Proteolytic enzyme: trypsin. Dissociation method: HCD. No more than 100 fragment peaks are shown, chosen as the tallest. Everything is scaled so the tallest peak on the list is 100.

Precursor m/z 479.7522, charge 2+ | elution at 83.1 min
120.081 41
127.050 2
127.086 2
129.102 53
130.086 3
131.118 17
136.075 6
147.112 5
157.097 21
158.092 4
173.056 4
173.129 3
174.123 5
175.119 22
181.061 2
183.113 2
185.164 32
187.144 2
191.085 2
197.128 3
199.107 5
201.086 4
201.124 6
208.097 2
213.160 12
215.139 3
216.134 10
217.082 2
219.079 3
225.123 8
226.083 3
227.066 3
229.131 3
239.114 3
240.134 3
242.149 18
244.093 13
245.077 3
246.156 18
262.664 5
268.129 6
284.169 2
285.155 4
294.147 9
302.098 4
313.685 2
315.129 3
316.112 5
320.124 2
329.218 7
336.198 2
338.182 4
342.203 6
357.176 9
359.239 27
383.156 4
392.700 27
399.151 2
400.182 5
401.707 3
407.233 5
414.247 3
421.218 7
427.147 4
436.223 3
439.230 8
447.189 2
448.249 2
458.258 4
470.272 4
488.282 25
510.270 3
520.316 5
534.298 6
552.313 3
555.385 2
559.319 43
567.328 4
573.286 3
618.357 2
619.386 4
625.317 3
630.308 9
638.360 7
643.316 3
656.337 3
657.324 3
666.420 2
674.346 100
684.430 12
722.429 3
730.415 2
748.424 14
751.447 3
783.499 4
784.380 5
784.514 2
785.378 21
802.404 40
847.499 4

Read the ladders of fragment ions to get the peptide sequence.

The 2+ precursor ion, m/z 479.7522, has neutral mass 957.490 Da.

y ladder as read from the C-terminus, with water plus a proton (19.018) as the base:
y1 175.119: +156.101 = R
y2 246.156: +71.037 = A
y3 359.239: +113.083 = L/I
y4 488.282: +129.043 = E
y5 559.319: +71.037 = A
y6 674.346: +115.027 = D
y7 802.404: +128.058 = Q
How far from the last y ion to MH+? 156.09 = a gap (could be R, or G + V, in either order)

The b-ion series, read from the N-terminus, with a start of 1.007 (one proton):
b? 157.097: +156.090 = a gap (could be R, or G + V, in either order)
b? 285.155: +128.058 = Q
b? 400.182: +115.027 = D
b? 784.380: +384.198 = unidentified residues
Mass difference, last b ion to MH+ minus H2O: 156.11 = R

Sequence with mass gaps: {156.090}QDAELAR. I and L are not distinguished.

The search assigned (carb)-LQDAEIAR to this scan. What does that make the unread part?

- (carb)-L: calculated 156.090, observed 156.090
Calculated mass 957.488 Da; observed 957.490 Da.

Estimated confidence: 0.85
What each peak is: a1 (129.102); b1 (157.097); y1-NH3 (158.092); y1 (175.119); int. AE (201.086); y2-NH3 (229.131); int. QD (244.093); y2 (246.156); b2-NH3 (268.129); b2 (285.155); int. QDA (315.129); int. DAE (316.112); y3 (359.239); b3-NH3 (383.156); y7-H2O++ (392.700); b3 (400.182); y7++ (401.707); y4-H2O (470.272); y4 (488.282); y5 (559.319); y6-H2O (656.337); y6-NH3 (657.324); y6 (674.346); b7 (784.380); y7-NH3 (785.378); y7 (802.404)